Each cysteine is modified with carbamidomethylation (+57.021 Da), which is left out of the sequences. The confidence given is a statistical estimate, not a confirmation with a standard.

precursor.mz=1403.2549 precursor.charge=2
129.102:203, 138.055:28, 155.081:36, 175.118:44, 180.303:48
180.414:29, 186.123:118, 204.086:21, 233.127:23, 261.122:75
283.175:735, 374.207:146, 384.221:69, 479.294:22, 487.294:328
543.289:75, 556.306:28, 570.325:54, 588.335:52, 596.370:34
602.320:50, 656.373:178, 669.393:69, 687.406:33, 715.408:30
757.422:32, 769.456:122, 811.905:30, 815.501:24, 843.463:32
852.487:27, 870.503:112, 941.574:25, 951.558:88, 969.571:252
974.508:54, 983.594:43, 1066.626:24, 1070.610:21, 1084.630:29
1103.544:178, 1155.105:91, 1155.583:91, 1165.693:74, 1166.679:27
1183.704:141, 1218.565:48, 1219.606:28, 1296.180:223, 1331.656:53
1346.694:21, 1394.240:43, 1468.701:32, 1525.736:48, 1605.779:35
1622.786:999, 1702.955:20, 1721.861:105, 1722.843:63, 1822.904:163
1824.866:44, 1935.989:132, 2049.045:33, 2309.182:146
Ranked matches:
* ITPGKPYILTVPGHLDEMQLDIQAR, probability 0.99
Modifications: none
Chemical formula: C126H205N33O37S
Theoretical neutral mass: 2804.4895 Da
Precursor error: +2.1 ppm
Explained intensity: 81%
Bonds covered: 19 of 24
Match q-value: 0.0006
Interpreted peaks:
175.118,y1
487.294,y4
602.320,y5
715.408,y6
843.463,y7
974.508,y8
1103.544,y9
1218.565,y10
1331.656,y11
1468.701,y12
1525.736,y13
1622.786,y14
811.905,y14^2
1721.861,y15
1822.904,y16
1935.989,y17
2049.045,y18
2309.182,y20
1155.105,y20^2
1296.180,y23^2
1346.694,y24^2
757.422,b7
870.503,b8
983.594,b9
1084.630,b10
1183.704,b11
669.393,b13^2
1702.955,b16
1605.779,y14-17
479.294,b5-18
852.487,b8-18
1066.626,b10-18
1165.693,b11-18
1166.679,b11-17
1394.240,parent-18^2
155.081,int PG
186.123,int GK
233.127,int PY-28
261.122,int PY
283.175,int PGK
374.207,int PYI
384.221,int TPGK
543.289,int PGKPY
588.335,int PYILT
656.373,int PGKPYI
687.406,int PYILTV

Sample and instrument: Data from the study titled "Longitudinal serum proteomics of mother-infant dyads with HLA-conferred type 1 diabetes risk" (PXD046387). Taxonomy: Homo sapiens. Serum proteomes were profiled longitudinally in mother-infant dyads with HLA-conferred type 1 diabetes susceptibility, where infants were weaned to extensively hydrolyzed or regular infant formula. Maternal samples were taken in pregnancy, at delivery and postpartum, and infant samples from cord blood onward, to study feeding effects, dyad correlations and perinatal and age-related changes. Sample details: material: cord blood serum; clinical group: HLA-conferred type 1 diabetes risk; time: birth. The peptides result from digestion with trypsin. Instrument = Q Exactive HF; fragmentation = HCD.